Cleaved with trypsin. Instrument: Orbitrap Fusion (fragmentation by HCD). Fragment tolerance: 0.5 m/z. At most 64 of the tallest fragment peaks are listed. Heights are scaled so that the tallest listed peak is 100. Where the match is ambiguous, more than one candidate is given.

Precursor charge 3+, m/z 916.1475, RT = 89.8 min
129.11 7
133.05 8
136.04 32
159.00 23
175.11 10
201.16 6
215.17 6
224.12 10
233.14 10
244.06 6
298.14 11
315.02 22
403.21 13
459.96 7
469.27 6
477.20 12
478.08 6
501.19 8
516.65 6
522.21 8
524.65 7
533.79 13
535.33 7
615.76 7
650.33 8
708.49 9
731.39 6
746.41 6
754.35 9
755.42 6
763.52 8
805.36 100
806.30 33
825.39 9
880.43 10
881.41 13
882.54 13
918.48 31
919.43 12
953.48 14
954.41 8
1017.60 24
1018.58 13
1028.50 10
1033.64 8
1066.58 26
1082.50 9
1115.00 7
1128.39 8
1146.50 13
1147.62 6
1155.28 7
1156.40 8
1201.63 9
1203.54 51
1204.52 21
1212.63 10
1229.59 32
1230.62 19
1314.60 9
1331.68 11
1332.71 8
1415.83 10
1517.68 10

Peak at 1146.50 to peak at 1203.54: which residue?
The separation is 57.04, consistent with glycine (G) at residue mass 57.02.

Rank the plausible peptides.
QLADRVAAQLYWQGEVIPGEISFR, probability 0.99

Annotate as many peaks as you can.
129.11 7 n/a
133.05 8 n/a
136.04 32 Imm-Y
159.00 23 Imm-W
175.11 10 y1
201.16 6 n/a
215.17 6 n/a
224.12 10 b2-H2O
233.14 10 n/a
244.06 6 n/a
298.14 11 n/a
315.02 22 n/a
403.21 13 y7++
459.96 7 y8++
469.27 6 n/a
477.20 12 b9++
478.08 6 n/a
501.19 8 n/a
516.65 6 n/a
522.21 8 y4
524.65 7 n/a
533.79 13 b10++
535.33 7 n/a
615.76 7 b11++
650.33 8 n/a
708.49 9 b12++
731.39 6 n/a
746.41 6 n/a
754.35 9 b7
755.42 6 n/a
763.52 8 b13-H2O++
805.36 100 y7
806.30 33 y7 iso1
825.39 9 b8
880.43 10 n/a
881.41 13 n/a
882.54 13 n/a
918.48 31 y8
919.43 12 y8 iso1
953.48 14 b9
954.41 8 b9 iso1
1017.60 24 y9
1018.58 13 y9 iso1
1028.50 10 n/a
1033.64 8 n/a
1066.58 26 b10
1082.50 9 y19++
1115.00 7 n/a
1128.39 8 n/a
1146.50 13 y10
1147.62 6 y10 iso1
1155.28 7 n/a
1156.40 8 n/a
1201.63 9 a11
1203.54 51 y11
1204.52 21 y11 iso1
1212.63 10 b11-NH3
1229.59 32 b11
1230.62 19 b11 iso1
1314.60 9 y12-NH3
1331.68 11 y12
1332.71 8 y12 iso1
1415.83 10 b12
1517.68 10 y13

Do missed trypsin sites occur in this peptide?
No cut occurred after R5, so the count is 1.